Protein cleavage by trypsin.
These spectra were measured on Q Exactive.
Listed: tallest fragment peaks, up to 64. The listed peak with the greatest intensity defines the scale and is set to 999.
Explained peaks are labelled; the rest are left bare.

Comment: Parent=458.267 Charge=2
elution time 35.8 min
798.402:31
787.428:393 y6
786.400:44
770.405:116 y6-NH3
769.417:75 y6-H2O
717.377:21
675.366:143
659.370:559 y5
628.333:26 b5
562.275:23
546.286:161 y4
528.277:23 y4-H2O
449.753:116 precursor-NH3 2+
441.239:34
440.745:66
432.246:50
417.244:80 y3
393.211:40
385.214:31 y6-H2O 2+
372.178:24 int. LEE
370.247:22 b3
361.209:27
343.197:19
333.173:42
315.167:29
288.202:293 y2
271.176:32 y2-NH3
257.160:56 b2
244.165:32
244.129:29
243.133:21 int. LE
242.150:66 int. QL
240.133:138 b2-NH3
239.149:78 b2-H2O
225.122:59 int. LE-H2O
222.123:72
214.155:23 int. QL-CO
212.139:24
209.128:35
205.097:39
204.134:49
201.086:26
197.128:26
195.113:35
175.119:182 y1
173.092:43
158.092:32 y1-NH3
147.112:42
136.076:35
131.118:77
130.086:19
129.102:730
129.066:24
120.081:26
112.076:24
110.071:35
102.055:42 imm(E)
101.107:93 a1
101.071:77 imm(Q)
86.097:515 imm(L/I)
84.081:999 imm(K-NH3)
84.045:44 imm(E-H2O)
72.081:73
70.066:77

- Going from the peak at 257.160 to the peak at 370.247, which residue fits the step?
  A residue mass of 113.084, that of leucine or isoleucine (L/I), matches the observed gap of 113.087.

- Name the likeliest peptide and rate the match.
  #1 KQLEEIR 99%